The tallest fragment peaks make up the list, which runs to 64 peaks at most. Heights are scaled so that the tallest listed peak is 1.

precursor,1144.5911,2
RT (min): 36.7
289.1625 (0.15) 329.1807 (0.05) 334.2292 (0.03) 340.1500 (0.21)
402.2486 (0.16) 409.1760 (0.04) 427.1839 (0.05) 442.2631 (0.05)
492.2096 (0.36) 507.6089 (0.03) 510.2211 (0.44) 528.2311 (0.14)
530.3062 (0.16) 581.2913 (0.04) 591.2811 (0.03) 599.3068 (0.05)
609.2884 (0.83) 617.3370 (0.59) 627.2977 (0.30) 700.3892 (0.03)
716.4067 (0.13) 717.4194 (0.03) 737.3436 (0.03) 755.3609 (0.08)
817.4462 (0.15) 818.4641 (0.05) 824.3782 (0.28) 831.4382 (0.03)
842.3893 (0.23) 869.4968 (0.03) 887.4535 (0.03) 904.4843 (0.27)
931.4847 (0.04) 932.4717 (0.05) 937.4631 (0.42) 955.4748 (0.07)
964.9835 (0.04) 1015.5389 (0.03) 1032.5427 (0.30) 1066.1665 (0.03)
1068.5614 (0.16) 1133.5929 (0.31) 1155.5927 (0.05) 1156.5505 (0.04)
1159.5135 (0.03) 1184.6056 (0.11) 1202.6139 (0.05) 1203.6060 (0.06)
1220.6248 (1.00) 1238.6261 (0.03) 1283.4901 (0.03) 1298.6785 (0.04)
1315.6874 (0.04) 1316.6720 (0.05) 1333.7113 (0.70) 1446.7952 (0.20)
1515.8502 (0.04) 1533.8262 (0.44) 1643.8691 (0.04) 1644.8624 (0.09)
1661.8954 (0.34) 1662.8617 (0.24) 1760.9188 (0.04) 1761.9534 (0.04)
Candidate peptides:
1) (-17.03)-QVESTVQSLLSTQSTVSQLNR 0.99
Modifications: cyclisation to pyroglutamate on the N-terminus
Share of listed intensity explained: 86%
Backbone bonds with an ion: 17 of 20
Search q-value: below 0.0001
Taxon: Myxococcus xanthus
Neutral mass: 2287.168 Da
Stretches of unproven order: Q1-E3, N20-R21
Assigned peaks: {"289.16": "y2", "402.25": "y3", "530.31": "y4", "617.34": "y5", "716.41": "y6", "817.45": "y7", "904.48": "y8", "1032.54": "y9", "1133.59": "y10", "1220.62": "y11", "1333.71": "y12", "1446.80": "y13", "1533.83": "y14", "1661.90": "y15", "831.44": "y15^2", "340.15": "b3", "427.18": "b4", "528.23": "b5", "627.30": "b6", "755.36": "b7", "842.39": "b8", "955.47": "b9", "1068.56": "b10", "1155.59": "b11", "887.45": "y8-NH3", "1202.61": "y11-H2O", "1203.61": "y11-NH3", "1315.69": "y12-H2O", "1316.67": "y12-NH3", "1643.87": "y15-H2O", "1644.86": "y15-NH3", "409.18": "b4-H2O", "510.22": "b5-H2O", "609.29": "b6-H2O", "737.34": "b7-H2O", "824.38": "b8-H2O", "937.46": "b9-H2O", "1238.63": "b12-H2O", "599.31": "a6", "329.18": "int. TVQ"}

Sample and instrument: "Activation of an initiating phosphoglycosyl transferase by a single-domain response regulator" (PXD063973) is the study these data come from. The sample was taken from Myxococcus xanthus DK 1622. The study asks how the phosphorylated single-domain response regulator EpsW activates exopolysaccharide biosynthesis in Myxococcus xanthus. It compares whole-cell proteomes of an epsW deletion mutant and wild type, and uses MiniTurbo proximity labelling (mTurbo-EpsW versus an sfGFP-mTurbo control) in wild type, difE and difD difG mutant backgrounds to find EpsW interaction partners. Conditions of this sample: strain: DK1622 background; material: cells. The digest was prepared with trypsin. The instrument was Orbitrap Exploris 480, and the fragmentation method was HCD.